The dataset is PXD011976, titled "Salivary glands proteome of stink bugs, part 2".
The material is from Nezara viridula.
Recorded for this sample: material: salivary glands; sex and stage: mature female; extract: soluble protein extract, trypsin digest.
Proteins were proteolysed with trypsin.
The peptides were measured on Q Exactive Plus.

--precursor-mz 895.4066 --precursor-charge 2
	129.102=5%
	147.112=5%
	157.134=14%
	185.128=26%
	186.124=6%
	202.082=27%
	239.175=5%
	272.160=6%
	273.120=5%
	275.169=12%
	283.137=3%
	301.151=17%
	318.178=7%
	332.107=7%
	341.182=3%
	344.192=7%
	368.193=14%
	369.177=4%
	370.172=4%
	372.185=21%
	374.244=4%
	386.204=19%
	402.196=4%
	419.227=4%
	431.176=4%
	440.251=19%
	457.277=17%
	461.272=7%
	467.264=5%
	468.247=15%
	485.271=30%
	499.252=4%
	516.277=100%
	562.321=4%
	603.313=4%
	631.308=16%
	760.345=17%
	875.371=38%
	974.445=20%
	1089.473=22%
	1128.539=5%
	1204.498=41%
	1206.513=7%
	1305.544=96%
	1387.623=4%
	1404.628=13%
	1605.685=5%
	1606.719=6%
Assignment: LASNVTDDVDEDPTGNK, 99%
Chemical formula: C72H116N20O33 | Calculated mass: 1788.8014 Da | Error: -1.5 ppm | Intensity explained: 87% | Bonds covered: 14 of 16 | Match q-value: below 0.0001 | Residues whose order the peaks leave open: L1-A2, G15-N16
Labelled peaks:
y_1	147.112
y_3	318.178
y_4	419.227
y_5	516.277
y_6	631.308
y_7	760.345
y_8	875.371
y_9	974.445
y_10	1089.473
y_11	1204.498
y_12	1305.544
y_13	1404.628
y_15	1605.685
b_2	185.128
b_3	272.160
b_4	386.204
b_5	485.271
y_1-H2O	129.102
y_3-NH3	301.151
y_4-NH3	402.196
y_5-NH3	499.252
b_4-H2O	368.193
b_4-NH3	369.177
b_5-H2O	467.264
b_5-NH3	468.247
a_2	157.134
a_5	457.277
internal-SN	202.082
internal-ASN	273.120
internal-TDD	332.107
internal-PTGN	370.172
internal-ASNV	372.185
internal-VTDD	431.176